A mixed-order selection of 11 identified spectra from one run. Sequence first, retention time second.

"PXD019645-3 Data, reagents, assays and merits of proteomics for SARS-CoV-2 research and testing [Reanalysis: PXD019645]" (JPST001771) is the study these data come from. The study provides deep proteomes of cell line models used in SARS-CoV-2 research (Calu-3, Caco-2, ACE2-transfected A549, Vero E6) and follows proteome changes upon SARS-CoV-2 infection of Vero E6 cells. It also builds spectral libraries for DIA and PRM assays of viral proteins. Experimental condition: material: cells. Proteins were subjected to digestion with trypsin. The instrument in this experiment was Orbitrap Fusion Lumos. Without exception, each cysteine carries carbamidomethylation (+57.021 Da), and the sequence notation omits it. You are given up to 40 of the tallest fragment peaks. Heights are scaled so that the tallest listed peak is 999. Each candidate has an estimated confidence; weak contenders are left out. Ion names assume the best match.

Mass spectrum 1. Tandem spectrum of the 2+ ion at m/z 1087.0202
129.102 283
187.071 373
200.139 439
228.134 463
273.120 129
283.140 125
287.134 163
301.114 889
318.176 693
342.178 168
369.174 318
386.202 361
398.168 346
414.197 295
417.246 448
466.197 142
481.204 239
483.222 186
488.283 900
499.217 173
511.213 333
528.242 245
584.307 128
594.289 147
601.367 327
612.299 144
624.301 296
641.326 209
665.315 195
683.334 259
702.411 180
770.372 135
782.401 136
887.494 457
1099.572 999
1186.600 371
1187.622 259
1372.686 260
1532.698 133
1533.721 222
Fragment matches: y3+ 318.176 | y4+ 417.246 | y5+ 488.283 | y6+ 601.367 | y7+ 702.411 | y9+ 887.494 | y11+ 1099.572 | y12+ 1186.600 | y13+ 1372.686 | b2+ 187.071 | b3+ 301.114 | b4+ 414.197 | b5+ 528.242 | b6+ 641.326 | y1-H2O+ 129.102 | b5-NH3+ 511.213 | b6-NH3+ 624.301 | a3+ 273.120 | a4+ 386.202 | internal-NI-CO 200.139 | internal-NI 228.134 | internal-GQT 287.134 | internal-NIN 342.178 | internal-PDGQ 398.168 | internal-PDGQT 499.217 | internal-PDGQTI 612.299
Best candidate: GENINICWSPDGQTIAVGNK, 99%
RT: 12.4 min

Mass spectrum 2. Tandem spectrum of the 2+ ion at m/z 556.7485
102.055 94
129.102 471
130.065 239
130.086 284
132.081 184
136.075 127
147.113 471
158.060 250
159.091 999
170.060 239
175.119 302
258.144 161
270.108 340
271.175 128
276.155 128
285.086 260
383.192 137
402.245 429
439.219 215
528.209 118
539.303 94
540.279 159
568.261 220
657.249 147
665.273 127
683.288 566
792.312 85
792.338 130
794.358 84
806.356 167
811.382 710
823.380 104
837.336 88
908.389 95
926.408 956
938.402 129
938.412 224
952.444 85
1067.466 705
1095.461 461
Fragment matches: y1+ 147.113 | y2+ 276.155 | y3+ 439.219 | y4+ 568.261 | y5+ 683.288 | y6+ 811.382 | y7+ 926.408 | b6+ 837.336 | y1-H2O+ 129.102 | y1-NH3+ 130.086 | y2-H2O+ 258.144 | y5-H2O+ 665.273 | y6-NH3+ 794.358 | b4-NH3+ 528.209 | b5-NH3+ 657.249 | Imm-E 102.055 | Imm-Y 136.075 | Imm-W 159.091
Best candidate: WDKDEYEK, 99%
RT: 3.7 min

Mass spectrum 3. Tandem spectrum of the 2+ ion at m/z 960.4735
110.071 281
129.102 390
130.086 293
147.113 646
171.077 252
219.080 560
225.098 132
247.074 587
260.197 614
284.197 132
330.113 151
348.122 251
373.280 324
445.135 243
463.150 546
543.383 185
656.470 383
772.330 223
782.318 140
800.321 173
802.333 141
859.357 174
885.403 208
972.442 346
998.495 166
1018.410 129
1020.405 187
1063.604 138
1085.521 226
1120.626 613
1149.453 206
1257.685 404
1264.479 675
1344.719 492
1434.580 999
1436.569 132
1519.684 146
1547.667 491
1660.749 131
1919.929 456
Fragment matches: y1+ 147.113 | y2+ 260.197 | y3+ 373.280 | y5+ 543.383 | y6+ 656.470 | y9+ 1063.604 | y10+ 1120.626 | y11+ 1257.685 | y12+ 1344.719 | b2+ 247.074 | b3+ 348.122 | b4+ 463.150 | b7+ 800.321 | b9+ 1020.405 | b10+ 1149.453 | b11+ 1264.479 | b13+ 1434.580 | b14+ 1547.667 | b15+ 1660.749 | y1-H2O+ 129.102 | y1-NH3+ 130.086 | b3-H2O+ 330.113 | b4-H2O+ 445.135 | b7-H2O+ 782.318 | a2+ 219.080 | a7+ 772.330 | p+ 1919.929 | internal-SH 225.098 | internal-LGL 284.197 | Imm-H 110.071
Best candidate: DMTDISHGYEDLGLLLK, 99%
RT: 15.5 min

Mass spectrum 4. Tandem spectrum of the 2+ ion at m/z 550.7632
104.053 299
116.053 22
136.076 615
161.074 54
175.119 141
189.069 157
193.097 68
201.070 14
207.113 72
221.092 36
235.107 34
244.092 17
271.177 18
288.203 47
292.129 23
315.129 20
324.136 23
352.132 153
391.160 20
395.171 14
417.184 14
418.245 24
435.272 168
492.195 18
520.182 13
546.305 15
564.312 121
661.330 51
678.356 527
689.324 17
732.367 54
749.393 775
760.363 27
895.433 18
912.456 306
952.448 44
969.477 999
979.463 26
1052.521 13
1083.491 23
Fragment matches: y1+ 175.119 | y2+ 288.203 | y3+ 435.272 | y4+ 564.312 | y5+ 678.356 | y6+ 749.393 | y7+ 912.456 | y8+ 969.477 | b2+ 189.069 | b3+ 352.132 | y2-NH3+ 271.177 | y3-NH3+ 418.245 | y4-H2O+ 546.305 | y5-NH3+ 661.330 | y6-NH3+ 732.367 | y7-NH3+ 895.433 | y8-NH3+ 952.448 | b5-NH3+ 520.182 | a2+ 161.074 | a3+ 324.136 | internal-GY-CO 193.097 | internal-YA-CO 207.113 | internal-GY 221.092 | internal-YA 235.107 | internal-NE 244.092 | internal-GYA 292.129 | internal-ANE 315.129 | internal-NEF 391.160 | Imm-M 104.053 | Imm-Y 136.076
Best candidate: MGYANEFLR, 99%
RT: 9.7 min

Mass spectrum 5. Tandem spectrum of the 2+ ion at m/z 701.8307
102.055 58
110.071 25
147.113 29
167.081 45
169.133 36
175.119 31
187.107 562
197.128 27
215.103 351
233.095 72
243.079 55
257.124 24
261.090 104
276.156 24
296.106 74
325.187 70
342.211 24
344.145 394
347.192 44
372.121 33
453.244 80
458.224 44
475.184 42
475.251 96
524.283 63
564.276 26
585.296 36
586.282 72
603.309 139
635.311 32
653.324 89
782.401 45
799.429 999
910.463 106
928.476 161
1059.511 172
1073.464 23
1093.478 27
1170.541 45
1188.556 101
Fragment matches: y1+ 147.113 | y2+ 276.156 | y3+ 347.192 | y4+ 475.251 | y5+ 603.309 | y7+ 799.429 | y8+ 928.476 | y9+ 1059.511 | y10+ 1188.556 | b2+ 215.103 | b3+ 344.145 | b4+ 475.184 | y4-NH3+ 458.224 | y5-H2O+ 585.296 | y5-NH3+ 586.282 | y7-NH3+ 782.401 | y8-H2O+ 910.463 | y10-H2O+ 1170.541 | y11-H2O++ 635.311 | a2+ 187.107 | internal-PV-CO 169.133 | internal-PV 197.128 | internal-EM-CO 233.095 | internal-EM-H2O 243.079 | internal-QQ 257.124 | internal-EM 261.090 | internal-PVQ 325.187 | internal-PVQQ 453.244 | internal-PVQQA 524.283 | internal-PVQQAE 653.324 | Imm-E 102.055
Best candidate: DVEMEPVQQAEK, 99%
RT: 7.6 min

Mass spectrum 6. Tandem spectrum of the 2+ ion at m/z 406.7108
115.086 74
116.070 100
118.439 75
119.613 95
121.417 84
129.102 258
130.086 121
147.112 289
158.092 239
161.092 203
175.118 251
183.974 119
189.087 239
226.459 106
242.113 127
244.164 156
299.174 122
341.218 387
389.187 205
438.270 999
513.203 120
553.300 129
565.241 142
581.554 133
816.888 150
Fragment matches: y1+ 147.112 | y2+ 244.164 | y3+ 341.218 | y4+ 438.270 | y5+ 553.300 | b2+ 189.087 | y1-H2O+ 129.102 | y1-NH3+ 130.086 | b3-H2O+ 242.113 | a2+ 161.092
Best candidate: TSADPPPK, 99%
RT: 2.3 min

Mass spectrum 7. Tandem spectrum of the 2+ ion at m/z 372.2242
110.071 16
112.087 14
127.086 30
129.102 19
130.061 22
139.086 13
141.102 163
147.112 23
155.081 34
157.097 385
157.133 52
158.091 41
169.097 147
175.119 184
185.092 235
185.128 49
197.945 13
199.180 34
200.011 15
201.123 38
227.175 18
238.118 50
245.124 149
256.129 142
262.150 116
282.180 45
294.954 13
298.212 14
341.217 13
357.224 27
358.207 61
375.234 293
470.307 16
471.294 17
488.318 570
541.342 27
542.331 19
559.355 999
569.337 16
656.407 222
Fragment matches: y1+ 175.119 | y2+ 262.150 | y3+ 375.234 | y4+ 488.318 | y5+ 559.355 | y6+ 656.407 | b2+ 185.092 | b3+ 256.129 | y1-NH3+ 158.091 | y2-NH3+ 245.124 | y3-H2O+ 357.224 | y3-NH3+ 358.207 | y4-H2O+ 470.307 | y4-NH3+ 471.294 | y5-H2O+ 541.342 | y5-NH3+ 542.331 | b3-H2O+ 238.118 | a2+ 157.097 | internal-PA-CO 141.102 | internal-AL-CO 157.133 | internal-PA 169.097 | internal-AL 185.128 | internal-LI-CO 199.180 | internal-IS 201.123 | internal-LI 227.175 | internal-PAL 282.180 | internal-ALI 298.212 | Imm-R-NH3 112.087
Best candidate: SPALISR, 99%
RT: 7.4 min

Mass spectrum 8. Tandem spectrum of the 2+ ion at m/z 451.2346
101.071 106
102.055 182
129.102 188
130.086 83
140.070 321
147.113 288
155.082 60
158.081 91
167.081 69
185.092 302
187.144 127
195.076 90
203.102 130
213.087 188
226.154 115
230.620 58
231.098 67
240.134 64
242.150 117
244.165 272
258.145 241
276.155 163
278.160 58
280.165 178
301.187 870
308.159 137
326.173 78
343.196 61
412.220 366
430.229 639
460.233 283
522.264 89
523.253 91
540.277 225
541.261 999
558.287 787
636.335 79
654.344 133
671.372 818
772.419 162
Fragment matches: y1+ 147.113 | y2+ 244.165 | y3+ 301.187 | y4+ 430.229 | y5+ 558.287 | y6+ 671.372 | y7+ 772.419 | b2+ 231.098 | y1-H2O+ 129.102 | y1-NH3+ 130.086 | y2-H2O+ 226.154 | y4-H2O+ 412.220 | y5-H2O+ 540.277 | y5-NH3+ 541.261 | y6-NH3+ 654.344 | b2-H2O+ 213.087 | b3-H2O+ 326.173 | a1+ 102.055 | a2+ 203.102 | internal-GP 155.082 | internal-LQ 242.150 | internal-TLQ 343.196 | Imm-Q 101.071
Best candidate: ETLQEGPK, 99%
RT: 3.4 min

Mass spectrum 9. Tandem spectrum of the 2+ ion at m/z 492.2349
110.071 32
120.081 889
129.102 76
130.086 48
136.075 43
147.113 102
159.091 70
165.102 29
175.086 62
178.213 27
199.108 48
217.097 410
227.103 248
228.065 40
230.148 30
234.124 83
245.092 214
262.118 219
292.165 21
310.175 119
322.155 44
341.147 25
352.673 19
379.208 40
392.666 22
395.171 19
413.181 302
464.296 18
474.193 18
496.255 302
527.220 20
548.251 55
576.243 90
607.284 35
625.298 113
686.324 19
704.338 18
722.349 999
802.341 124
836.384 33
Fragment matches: y1+ 147.113 | y2+ 310.175 | y3+ 496.255 | y4+ 625.298 | y5+ 722.349 | b2+ 262.118 | y1-H2O+ 129.102 | y1-NH3+ 130.086 | y2-H2O+ 292.165 | y4-H2O+ 607.284 | y5-H2O+ 704.338 | y5-H2O++ 352.673 | b2-NH3+ 245.092 | a2+ 234.124 | internal-PE-CO 199.108 | internal-PE 227.103 | internal-NPE 341.147 | internal-PEW-H2O 395.171 | internal-PEW 413.181 | internal-PEWY 576.243 | Imm-F 120.081 | Imm-Y 136.075 | Imm-W 159.091
Best candidate: FNPEWYK, 99%
RT: 8.6 min

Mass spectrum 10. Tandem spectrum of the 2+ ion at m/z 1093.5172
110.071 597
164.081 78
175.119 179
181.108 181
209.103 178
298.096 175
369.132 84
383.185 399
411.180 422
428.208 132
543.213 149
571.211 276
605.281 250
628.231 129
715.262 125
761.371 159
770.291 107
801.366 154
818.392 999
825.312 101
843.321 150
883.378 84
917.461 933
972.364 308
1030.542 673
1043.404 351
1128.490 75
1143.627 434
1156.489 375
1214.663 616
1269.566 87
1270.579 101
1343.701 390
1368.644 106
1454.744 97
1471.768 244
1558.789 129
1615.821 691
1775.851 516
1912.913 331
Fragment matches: y1+ 175.119 | y5+ 605.281 | y7+ 761.371 | y8+ 818.392 | y9+ 917.461 | y10+ 1030.542 | y11+ 1143.627 | y12+ 1214.663 | y13+ 1343.701 | y14+ 1471.768 | y15+ 1558.789 | y16+ 1615.821 | y17+ 1775.851 | y18+ 1912.913 | b4+ 411.180 | b5+ 571.211 | b6+ 628.231 | b7+ 715.262 | b8+ 843.321 | b9+ 972.364 | b10+ 1043.404 | b11+ 1156.489 | b12+ 1269.566 | b13+ 1368.644 | y8-NH3+ 801.366 | y14-NH3+ 1454.744 | b8-H2O+ 825.312 | a4+ 383.185 | a5+ 543.213 | a11+ 1128.490 | internal-AH-CO 181.108 | internal-AH 209.103 | internal-HC 298.096 | internal-AHC 369.132 | Imm-H 110.071 | b12+ M+1 1270.579
Best candidate: AMAHCGSQEALIVGGVGCNVR, 99%
RT: 8.4 min

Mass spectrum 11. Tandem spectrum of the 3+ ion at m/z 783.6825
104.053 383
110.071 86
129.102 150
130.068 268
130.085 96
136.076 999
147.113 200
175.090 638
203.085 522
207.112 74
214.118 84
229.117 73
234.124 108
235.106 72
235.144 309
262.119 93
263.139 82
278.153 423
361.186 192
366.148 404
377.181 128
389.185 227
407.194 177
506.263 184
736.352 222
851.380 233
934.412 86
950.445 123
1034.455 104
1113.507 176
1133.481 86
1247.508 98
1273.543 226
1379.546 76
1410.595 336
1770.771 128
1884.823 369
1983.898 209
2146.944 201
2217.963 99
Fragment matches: y1+ 147.113 | y2+ 278.153 | y3+ 407.194 | y4+ 506.263 | y6+ 736.352 | y7+ 851.380 | y8+ 950.445 | y9+ 1113.507 | y10+ 1273.543 | y11+ 1410.595 | y14+ 1770.771 | y15+ 1884.823 | y16+ 1983.898 | y17+ 2146.944 | b2+ 203.085 | b3+ 366.148 | y1-H2O+ 129.102 | y1-NH3+ 130.085 | y3-H2O+ 389.185 | y15-NH3++ 934.412 | a2+ 175.090 | internal-AY-CO 207.112 | internal-VN 214.118 | internal-EV 229.117 | internal-NF-CO 234.124 | internal-AY 235.106 | internal-YV-CO 235.144 | internal-NF 262.119 | internal-YV 263.139 | internal-VNF 361.186 | internal-YVN 377.181 | Imm-M 104.053 | Imm-H 110.071 | Imm-Y 136.076
Best candidate: MAYVNFVNHCYVDTEVEMK, 99%
RT: 11.5 min